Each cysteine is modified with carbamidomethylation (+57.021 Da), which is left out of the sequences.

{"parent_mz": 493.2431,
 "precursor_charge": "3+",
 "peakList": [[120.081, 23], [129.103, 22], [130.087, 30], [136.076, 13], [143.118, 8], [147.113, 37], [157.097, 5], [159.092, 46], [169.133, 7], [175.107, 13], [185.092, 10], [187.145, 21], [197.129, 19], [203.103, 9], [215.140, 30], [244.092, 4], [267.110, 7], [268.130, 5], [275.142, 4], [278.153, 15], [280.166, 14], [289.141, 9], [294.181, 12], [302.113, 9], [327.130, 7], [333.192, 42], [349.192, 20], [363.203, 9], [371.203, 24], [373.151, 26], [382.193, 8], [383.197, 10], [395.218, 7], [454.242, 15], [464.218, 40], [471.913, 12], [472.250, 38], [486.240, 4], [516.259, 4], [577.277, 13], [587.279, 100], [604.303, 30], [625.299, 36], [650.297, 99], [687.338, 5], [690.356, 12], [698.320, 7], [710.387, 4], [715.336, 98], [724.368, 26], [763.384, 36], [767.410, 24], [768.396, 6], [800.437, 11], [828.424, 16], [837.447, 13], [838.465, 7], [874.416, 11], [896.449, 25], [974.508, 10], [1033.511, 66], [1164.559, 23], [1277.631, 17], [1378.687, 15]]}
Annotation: 587.279 = b5; 650.297 = y5; 715.336 = b6; 159.092 = imm. W; 464.218 = y4; 472.250 = b4; 147.113 = y1; 763.384 = y6; 130.087 = y1-NH3; 373.151 = internal WDA; 371.203 = b3; 120.081 = b2-NH3++; 129.103 = y1-H2O; 349.192 = y3; 828.424 = b7; 278.153 = y2; 454.242 = b4-H2O; 874.416 = y7-NH3; 302.113 = internal WD; 382.193 = y6++; 687.338 = a6; 244.092 = internal DQ
Likeliest peptide: RVDTDQLWDAMK (0.99)
Mods: none | Precursor error: +2.9 ppm | Intensity explained: 53% | Bond coverage: 9 of 11 | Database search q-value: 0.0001 | Residues whose order the peaks leave open: R1-D3

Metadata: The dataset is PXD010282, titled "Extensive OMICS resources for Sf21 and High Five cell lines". The study covers Spodoptera frugiperda and Trichoplusia ni. Sample details: strain: High Five; material: cells; extract: tryptic peptides, high pH reversed-phase prefractionated; method: MaxQuant Andromeda peak list, HCD FTMS. Protease for the digest: trypsin. The software merged each recognised isotope cluster into one peak at charge 1.